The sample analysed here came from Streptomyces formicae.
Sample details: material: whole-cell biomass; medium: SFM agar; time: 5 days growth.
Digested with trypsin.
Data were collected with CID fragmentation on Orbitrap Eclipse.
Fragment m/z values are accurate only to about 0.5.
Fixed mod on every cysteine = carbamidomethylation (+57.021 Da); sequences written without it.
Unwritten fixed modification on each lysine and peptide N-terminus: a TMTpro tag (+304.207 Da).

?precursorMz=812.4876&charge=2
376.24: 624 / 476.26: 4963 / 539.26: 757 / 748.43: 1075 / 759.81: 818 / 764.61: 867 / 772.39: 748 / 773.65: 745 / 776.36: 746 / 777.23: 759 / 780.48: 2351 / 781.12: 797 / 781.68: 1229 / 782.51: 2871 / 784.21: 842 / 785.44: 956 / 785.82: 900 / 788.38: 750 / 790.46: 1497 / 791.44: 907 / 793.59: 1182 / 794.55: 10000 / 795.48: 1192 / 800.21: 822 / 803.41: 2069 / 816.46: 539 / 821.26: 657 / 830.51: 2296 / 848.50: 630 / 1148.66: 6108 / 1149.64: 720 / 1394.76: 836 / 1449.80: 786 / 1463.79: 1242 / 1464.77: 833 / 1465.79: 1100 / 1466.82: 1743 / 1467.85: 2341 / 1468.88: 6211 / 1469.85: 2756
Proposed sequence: AKPQDTSIR
Assignment confidence: secure, 99%
Modifications: only the fixed ones; From protein: Sulfurtransferase (KY5_3789c, A0A291QBE7); Position in protein: 139-147; Species: Streptomyces formicae; Residues the ladder does not order: P3-D5, T6-I8
Peak annotations: 1148.66: b5, 476.26: y4, 780.48: a2, 803.41: precursor-H2O++, 790.46: b2-H2O, 1449.80: b8, 1149.64: b5 M+1, 376.24: b1, 816.46: y7